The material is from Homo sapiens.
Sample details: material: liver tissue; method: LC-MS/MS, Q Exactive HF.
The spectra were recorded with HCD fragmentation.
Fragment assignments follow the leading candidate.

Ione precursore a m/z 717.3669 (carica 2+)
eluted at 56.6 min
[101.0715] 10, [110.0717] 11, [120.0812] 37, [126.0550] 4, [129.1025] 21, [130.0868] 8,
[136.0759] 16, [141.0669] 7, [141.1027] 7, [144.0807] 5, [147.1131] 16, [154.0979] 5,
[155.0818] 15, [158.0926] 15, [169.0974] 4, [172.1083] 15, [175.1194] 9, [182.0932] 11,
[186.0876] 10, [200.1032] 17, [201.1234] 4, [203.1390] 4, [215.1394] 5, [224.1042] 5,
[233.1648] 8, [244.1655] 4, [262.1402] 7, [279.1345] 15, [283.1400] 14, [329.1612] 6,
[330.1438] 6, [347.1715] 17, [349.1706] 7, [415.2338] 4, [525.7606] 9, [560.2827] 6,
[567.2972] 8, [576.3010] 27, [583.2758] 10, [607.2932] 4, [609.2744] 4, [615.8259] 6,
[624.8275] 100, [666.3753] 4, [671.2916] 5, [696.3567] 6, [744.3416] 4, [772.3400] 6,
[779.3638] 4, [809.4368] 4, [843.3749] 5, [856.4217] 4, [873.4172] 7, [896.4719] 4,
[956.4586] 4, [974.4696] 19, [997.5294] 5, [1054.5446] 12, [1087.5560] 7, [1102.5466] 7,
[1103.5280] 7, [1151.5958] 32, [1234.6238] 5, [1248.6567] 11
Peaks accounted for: 624.8275 [y(12)++], 120.0812 [imm F], 1151.5958 [y(11)+], 576.3010 [y(11)++], 129.1025 [y(1)-H2O+], 147.1131 [y(1)+], 155.0818 [int PG], 158.0926 [a(2)+], 283.1400 [b(3)+], 1054.5446 [y(10)+], 1248.6567 [y(12)+], 186.0876 [b(2)+], 583.2758 [y(5)+], 567.2972 [y(11)-H2O++], 130.0868 [y(1)-NH3+], 141.1027 [int AP-CO], 349.1706 [y(3)+], 262.1402 [y(2)+], 615.8259 [y(12)-H2O++], 696.3567 [y(6)+], 997.5294 [y(9)+], 896.4719 [y(8)+], 201.1234 [int SL], 809.4368 [y(7)+], 169.0974 [int AP]
Top candidate: NAPPGTSLISFSDK [high, 99%]
Modified residues: none | Chemical formula: C63H100N16O22 | Calculated monoisotopic mass: 1432.7198 Da | Cleavages seen: 11 of 13 | Protein's organism: Homo sapiens | Residues the ladder does not order: N1-A2, S10-F11